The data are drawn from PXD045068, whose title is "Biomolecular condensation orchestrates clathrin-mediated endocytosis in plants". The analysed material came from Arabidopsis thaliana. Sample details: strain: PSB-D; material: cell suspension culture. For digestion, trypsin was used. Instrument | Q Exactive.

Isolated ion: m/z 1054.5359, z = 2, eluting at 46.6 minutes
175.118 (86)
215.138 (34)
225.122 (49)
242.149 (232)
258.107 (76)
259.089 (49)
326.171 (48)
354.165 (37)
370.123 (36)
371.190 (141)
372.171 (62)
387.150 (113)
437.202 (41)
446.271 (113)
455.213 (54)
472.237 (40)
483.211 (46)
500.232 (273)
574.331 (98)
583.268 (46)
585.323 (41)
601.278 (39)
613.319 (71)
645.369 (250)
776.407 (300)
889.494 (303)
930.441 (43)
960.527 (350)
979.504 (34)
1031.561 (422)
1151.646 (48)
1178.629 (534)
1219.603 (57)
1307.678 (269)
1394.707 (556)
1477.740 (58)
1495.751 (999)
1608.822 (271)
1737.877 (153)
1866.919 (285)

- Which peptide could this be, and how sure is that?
  IQEEITSEFAALMAQGTLR
Match probability: 0.99

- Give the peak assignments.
  175.118 y1
215.138 internal-IT
225.122 b2-NH3
242.149 b2
258.107 internal-QE
354.165 b3-NH3
371.190 b3
387.150 internal-QEE
446.271 y4
472.237 a4
483.211 b4-NH3
500.232 b4
574.331 y5
585.323 a5
613.319 b5
645.369 y6
776.407 y7
889.494 y8
930.441 b8
960.527 y9
1031.561 y10
1178.629 y11
1307.678 y12
1394.707 y13
1477.740 y14-H2O
1495.751 y14
1608.822 y15
1737.877 y16
1866.919 y17